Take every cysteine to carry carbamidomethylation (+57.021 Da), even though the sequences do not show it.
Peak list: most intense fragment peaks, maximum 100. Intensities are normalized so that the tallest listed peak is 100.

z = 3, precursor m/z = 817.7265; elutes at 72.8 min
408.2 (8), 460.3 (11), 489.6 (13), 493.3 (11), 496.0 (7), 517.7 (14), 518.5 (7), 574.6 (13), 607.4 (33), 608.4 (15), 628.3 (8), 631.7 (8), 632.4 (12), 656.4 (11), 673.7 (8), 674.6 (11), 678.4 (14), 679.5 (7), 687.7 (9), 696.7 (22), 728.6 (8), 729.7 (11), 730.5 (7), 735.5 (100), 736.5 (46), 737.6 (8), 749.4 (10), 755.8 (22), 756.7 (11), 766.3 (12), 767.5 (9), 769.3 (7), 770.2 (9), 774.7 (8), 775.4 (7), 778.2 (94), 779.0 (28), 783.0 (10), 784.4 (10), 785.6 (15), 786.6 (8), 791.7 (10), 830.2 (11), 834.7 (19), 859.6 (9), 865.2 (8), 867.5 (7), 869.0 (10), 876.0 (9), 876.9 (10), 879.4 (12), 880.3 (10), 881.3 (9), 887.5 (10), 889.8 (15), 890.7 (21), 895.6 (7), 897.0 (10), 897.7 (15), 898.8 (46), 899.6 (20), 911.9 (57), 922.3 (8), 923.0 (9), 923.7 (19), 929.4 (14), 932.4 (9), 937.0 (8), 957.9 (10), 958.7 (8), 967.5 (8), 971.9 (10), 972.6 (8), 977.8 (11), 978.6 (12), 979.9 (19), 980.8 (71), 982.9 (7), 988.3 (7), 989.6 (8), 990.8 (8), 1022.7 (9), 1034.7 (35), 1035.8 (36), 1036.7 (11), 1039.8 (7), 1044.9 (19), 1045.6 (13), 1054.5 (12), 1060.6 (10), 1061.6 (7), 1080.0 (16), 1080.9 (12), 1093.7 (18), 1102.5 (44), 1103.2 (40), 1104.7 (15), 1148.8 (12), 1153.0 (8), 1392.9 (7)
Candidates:
- FTDEYQLYEDIGK[+114.0317]GAFSVVR	likely, 80%
Observed mass: 2450.158 Da
What each peak is:
- y(4), 460.3
- y(8)^2, 489.6
- b(4), 493.3
- y(10)^2, 574.6
- y(5), 607.4
- y(5) 13C, 608.4
- a(5), 628.3
- b(5), 656.4
- y(6), 678.4
- y(6) 13C, 679.5
- y(12)^2 or y(17)^3, 696.7
- y(7), 735.5
- y(7) 13C, 736.5
- b(6)-H2O, 766.3
- y(13)^2, 778.2
- b(6), 784.4
- y(14)^2, 834.7
- b(14)^2, 887.5
- y(15)^2, 898.8
- b(15)^2, 923.0
- y(8), 977.8
- y(9), 1034.7
- y(17)-H2O^2, 1035.8
- y(17)^2, 1044.9
- b(8), 1060.6
- b(8) 13C, 1061.6
- y(18)^2, 1102.5
- y(19)^2, 1153.0

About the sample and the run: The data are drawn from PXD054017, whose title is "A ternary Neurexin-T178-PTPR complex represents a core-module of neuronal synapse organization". Organisms in this study: Mus musculus and Rattus norvegicus. Recorded for this sample: material: brain membrane fraction; treatment: affinity purification with anti-RTN4R; method: Orbitrap Elite, CID top10. Enzyme used for proteolysis: trypsin. Fragment tolerance: 0.5 m/z.